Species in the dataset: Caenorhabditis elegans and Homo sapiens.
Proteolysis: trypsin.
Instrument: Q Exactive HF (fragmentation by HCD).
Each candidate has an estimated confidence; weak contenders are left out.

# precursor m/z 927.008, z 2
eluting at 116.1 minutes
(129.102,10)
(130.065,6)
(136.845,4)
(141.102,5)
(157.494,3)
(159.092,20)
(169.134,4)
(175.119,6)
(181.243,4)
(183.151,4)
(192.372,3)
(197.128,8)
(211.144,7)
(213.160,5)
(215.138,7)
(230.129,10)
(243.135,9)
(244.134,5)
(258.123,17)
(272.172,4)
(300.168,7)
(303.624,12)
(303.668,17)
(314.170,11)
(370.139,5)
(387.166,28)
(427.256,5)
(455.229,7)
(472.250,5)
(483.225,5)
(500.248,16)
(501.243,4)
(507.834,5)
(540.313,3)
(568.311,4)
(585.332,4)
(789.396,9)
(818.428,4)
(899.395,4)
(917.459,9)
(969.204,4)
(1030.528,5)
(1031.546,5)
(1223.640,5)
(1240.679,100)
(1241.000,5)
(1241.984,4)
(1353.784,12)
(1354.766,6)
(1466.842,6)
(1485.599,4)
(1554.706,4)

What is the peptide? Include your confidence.
WAELLPLLQQC(+57.02)QVVR (confidence 99%)

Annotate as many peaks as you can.
159.092 Imm-W
175.119 y1
183.151 internal LP-CO
211.144 internal LP
215.138 internal EL-CO
230.129 a2
243.135 internal EL
258.123 b2
314.170 internal AEL
387.166 b3
427.256 internal AELL
472.250 a4
500.248 b4
789.396 y6
917.459 y7
1030.528 y8
1223.640 y10-NH3
1240.679 y10
1353.784 y11
1466.842 y12